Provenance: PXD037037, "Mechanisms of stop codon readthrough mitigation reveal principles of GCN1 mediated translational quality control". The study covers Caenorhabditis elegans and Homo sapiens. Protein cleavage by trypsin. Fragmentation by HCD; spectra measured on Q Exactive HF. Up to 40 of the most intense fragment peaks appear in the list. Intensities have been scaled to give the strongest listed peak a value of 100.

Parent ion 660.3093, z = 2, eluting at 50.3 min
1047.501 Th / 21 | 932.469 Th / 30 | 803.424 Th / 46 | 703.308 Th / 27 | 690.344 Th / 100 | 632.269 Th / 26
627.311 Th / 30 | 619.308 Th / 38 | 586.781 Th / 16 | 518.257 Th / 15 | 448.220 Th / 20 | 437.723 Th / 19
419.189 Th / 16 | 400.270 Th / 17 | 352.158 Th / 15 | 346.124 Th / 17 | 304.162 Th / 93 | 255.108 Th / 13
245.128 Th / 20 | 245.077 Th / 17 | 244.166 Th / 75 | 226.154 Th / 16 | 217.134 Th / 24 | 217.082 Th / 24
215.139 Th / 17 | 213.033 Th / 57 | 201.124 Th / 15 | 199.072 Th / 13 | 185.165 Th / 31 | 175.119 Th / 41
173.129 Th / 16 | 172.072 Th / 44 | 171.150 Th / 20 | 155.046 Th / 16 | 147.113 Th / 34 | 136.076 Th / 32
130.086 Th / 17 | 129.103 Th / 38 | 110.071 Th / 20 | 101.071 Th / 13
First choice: GNTDEIATVDER, probability 0.99
Molecular formula: C52H86N16O24 | Bond coverage: 10 of 11 | Protein: NADH dehydrogenase [ubiquinone] 1 alpha subcomplex subunit 10, mitochondrial (nuo-4, Q21233) | Measured neutral mass: 1318.604 Da | Order taken from the database: G1-N2
Assigned peaks:
mz,ion
690.344,y6
304.162,y2
803.424,y7
172.072,b2
175.119,y1
619.308,y5
932.469,y8
217.082,internal TD
1047.501,y9
245.128,a3
346.124,internal TDE
245.077,internal DE
155.046,b2-NH3
173.129,internal TV-CO
419.189,y3
518.257,y4
201.124,internal TV
199.072,internal TD-H2O
255.108,b3-H2O